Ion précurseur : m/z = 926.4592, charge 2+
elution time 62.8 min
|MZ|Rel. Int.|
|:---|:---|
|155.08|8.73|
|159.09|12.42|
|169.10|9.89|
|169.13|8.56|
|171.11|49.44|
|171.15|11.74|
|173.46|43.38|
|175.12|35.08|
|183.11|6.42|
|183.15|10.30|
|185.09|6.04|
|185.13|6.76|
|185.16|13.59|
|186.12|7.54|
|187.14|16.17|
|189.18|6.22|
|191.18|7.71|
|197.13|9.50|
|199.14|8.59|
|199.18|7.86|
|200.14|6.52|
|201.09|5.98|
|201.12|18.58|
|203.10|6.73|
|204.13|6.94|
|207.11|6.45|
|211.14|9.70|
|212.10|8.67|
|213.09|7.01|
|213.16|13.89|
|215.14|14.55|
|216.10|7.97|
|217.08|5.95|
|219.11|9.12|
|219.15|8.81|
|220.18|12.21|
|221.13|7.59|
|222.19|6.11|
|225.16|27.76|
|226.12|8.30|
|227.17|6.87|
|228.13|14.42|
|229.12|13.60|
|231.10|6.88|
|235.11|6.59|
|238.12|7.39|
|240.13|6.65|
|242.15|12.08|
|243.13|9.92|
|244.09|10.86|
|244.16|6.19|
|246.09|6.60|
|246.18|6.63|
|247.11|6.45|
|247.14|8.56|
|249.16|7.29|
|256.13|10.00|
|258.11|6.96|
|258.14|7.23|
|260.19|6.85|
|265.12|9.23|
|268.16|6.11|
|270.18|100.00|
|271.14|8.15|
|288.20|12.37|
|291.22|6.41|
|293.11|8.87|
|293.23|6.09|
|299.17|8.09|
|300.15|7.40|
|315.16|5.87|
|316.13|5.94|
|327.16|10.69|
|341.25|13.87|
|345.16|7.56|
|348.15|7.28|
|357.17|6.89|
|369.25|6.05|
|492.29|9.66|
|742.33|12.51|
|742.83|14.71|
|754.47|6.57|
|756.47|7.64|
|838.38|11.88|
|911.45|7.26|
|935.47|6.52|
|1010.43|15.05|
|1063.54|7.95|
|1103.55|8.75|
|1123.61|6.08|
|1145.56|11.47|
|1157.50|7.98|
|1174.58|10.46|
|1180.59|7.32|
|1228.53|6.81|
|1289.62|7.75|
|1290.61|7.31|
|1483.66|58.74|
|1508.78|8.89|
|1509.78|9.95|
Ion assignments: 175.12 is y1, 288.20 is y2, 492.29 is y4, 838.38 is y7, 1010.43 is y9, 1157.50 is y10, 1228.53 is y11, 1483.66 is y14, 742.33 is y14++, 171.11 is b2, 270.18 is b3, 369.25 is b4, 341.25 is a4, 238.12 is int. PGT-H2O, 244.09 is int. GEG, 256.13 is int. PGT, 327.16 is int. PGTA, 742.83 is y14++ M+1
Call: VAVVPGTAFGDC(+57.02)GEGFLR (99%)
Modifications: carbamidomethylation on C12
Calculated monoisotopic mass: 1850.8985 Da
Share of listed intensity explained: 34%
Precursor neutral mass: 1850.904 Da

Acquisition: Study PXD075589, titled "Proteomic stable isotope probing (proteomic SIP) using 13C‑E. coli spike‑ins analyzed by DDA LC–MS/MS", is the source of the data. Benchmarking of proteomic stable isotope probing: peptides from E. coli grown with defined 13C enrichment (2%, 5%, 50%) were spiked into mouse fecal microbiome peptides at 10:1 or 100:1 ratios, in triplicate. The aim was to assess detection and atom% quantification of labeled peptides in a complex community background. Sample conditions: organism: mouse gut microbiome with Escherichia coli spike-in; material: feces peptides spiked with E. coli peptides; treatment: 13C-labeled E. coli peptide spike-in; dose: 50 atom% 13C. Enzyme: trypsin. The fragmentation method was HCD, and the measurements were made on Orbitrap Fusion.